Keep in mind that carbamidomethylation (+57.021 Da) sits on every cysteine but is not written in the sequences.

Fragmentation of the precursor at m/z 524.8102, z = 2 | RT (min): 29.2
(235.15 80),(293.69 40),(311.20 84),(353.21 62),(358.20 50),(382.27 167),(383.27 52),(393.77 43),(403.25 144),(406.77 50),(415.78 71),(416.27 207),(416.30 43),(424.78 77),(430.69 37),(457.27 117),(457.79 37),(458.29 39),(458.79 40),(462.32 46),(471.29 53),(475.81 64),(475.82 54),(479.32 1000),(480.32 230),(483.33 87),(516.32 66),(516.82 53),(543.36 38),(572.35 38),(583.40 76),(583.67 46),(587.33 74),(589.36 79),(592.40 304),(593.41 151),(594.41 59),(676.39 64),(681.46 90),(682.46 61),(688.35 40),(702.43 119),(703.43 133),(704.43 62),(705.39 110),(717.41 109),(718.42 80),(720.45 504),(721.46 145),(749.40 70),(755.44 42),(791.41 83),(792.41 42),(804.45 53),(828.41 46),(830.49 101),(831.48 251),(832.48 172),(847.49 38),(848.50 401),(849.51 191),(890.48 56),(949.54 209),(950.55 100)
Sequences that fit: {"VTQQLPHLL": "secure"}
PTMs: none
Monoisotopic mass: 1047.6077 Da
Error: -1.7 ppm
Share of listed intensity explained: 63%
Bonds covered: 7 of 8
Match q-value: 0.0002
Precursor neutral mass: 1047.606 Da
Stretches of unproven order: none
Annotated peaks:
(235.15 80) "?",(293.69 40) "?",(311.20 84) "b3-H2O+",(353.21 62) "?",(358.20 50) "?",(382.27 167) "y3+",(383.27 52) "y3+ M+1",(393.77 43) "?",(403.25 144) "?",(406.77 50) "?",(415.78 71) "?",(416.27 207) "?",(416.30 43) "?",(424.78 77) "y7++",(430.69 37) "?",(457.27 117) "b4+",(457.79 37) "?",(458.29 39) "?",(458.79 40) "?",(462.32 46) "?",(471.29 53) "?",(475.81 64) "?",(475.82 54) "?",(479.32 1000) "y4+",(480.32 230) "y4+ M+1",(483.33 87) "?",(516.32 66) "?",(516.82 53) "?",(543.36 38) "?",(572.35 38) "?",(583.40 76) "?",(583.67 46) "?",(587.33 74) "?",(589.36 79) "?",(592.40 304) "y5+",(593.41 151) "y5+ M+1",(594.41 59) "?",(676.39 64) "?",(681.46 90) "?",(682.46 61) "?",(688.35 40) "?",(702.43 119) "y6-H2O+",(703.43 133) "y6-NH3+",(704.43 62) "y6-NH3+ M+1",(705.39 110) "?",(717.41 109) "?",(718.42 80) "?",(720.45 504) "y6+",(721.46 145) "y6+ M+1",(749.40 70) "?",(755.44 42) "?",(791.41 83) "?",(792.41 42) "?",(804.45 53) "b7+",(828.41 46) "?",(830.49 101) "y7-H2O+",(831.48 251) "y7-NH3+",(832.48 172) "y7-NH3+ M+1",(847.49 38) "?",(848.50 401) "y7+",(849.51 191) "y7+ M+1",(890.48 56) "?",(949.54 209) "y8+",(950.55 100) "y8+ M+1"

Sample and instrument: Organism: Homo sapiens. Sample conditions: material: neural retina; clinical group: healthy (no visual impairment). Protein cleavage by chymotrypsin. What were the spectra measured on? timsTOF Pro 2. The fragment scans are low resolution (about ±0.5 m/z).